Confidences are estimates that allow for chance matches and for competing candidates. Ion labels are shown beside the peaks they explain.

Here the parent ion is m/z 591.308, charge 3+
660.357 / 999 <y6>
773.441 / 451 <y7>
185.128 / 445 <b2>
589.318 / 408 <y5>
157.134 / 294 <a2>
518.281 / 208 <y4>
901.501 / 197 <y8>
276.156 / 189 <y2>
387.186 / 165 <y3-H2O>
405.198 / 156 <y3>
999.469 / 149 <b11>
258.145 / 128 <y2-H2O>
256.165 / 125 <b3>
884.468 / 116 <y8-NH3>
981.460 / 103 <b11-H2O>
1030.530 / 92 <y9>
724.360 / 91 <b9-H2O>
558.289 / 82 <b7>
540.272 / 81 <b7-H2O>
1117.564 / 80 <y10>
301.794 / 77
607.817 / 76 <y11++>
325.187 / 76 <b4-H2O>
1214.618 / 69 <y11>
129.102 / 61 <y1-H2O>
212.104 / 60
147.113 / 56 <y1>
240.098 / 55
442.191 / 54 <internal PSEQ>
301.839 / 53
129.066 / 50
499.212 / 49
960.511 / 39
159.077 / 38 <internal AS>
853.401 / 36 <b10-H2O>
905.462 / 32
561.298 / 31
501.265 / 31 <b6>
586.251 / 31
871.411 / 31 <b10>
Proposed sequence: LAASASGPSEQIAALEEK
Estimated confidence: 99%
Modifications: none
Calculated mass: 1770.9000 Da
Observed mass: 1770.902 Da

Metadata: Organism of origin: Sordaria macrospora. The sample: strain: R19027 (wild type); genotype: wild type; genome: PRJNA391581; material: mycelium; time: 7 days; medium: BMM liquid medium; method: trypsin digestion, pH 8. Digestion of the proteins employed trypsin.